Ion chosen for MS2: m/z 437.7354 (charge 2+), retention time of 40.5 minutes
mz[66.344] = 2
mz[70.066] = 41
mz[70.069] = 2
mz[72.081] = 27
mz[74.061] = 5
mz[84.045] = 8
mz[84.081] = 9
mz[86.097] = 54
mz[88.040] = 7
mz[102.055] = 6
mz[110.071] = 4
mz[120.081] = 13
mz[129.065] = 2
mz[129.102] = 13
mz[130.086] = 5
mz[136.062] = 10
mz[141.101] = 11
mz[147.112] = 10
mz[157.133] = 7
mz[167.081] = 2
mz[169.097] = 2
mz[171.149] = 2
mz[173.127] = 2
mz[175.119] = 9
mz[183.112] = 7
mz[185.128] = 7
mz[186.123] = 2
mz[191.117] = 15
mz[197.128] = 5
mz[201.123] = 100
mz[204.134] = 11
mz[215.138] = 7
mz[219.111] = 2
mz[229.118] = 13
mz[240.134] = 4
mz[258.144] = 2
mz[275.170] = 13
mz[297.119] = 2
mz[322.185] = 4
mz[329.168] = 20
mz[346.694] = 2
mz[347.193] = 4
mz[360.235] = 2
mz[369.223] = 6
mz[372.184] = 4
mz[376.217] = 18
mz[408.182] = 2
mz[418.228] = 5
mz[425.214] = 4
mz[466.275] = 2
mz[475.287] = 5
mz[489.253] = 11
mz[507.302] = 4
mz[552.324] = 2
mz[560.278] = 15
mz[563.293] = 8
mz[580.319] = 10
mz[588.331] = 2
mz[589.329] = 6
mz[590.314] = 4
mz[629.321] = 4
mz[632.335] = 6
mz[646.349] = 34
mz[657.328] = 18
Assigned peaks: [(147.112, "y1"), (204.134, "y2"), (275.170, "y3"), (376.217, "y4"), (475.287, "y5"), (589.329, "y6"), (646.349, "y7"), (229.118, "b2"), (129.102, "y1-H2O"), (130.086, "y1-NH3"), (186.123, "y2-H2O"), (629.321, "y7-NH3"), (88.040, "a1"), (201.123, "a2"), (258.144, "a3"), (129.065, "AG internal"), (372.184, "GNVT internal"), (72.081, "Imm-V"), (74.061, "Imm-T"), (84.081, "Imm-K-NH3"), (86.097, "Imm-L/I")]
Possible sequences: {"DLGNVTAGK": "99%"}
Mass error: +0.7 ppm; Bond coverage: 7 of 8; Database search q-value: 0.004; Measured neutral mass: 873.456 Da; Termini: one end was not made by the enzyme

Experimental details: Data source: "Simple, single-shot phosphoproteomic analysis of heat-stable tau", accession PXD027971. Species listed for the study: Macaca mulatta and Rattus norvegicus. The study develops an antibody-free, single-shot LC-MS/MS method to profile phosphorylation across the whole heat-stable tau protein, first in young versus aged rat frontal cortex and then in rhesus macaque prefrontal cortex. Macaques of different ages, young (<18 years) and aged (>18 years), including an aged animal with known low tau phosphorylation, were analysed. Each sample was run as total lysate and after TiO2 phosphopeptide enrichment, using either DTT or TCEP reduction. Recorded for this sample: material: dorsolateral prefrontal cortex; time: 15.5 years of age; age group: young; extract: heat-stable fraction, total lysate (unenriched). The protease here was trypsin. Acquired on Q Exactive.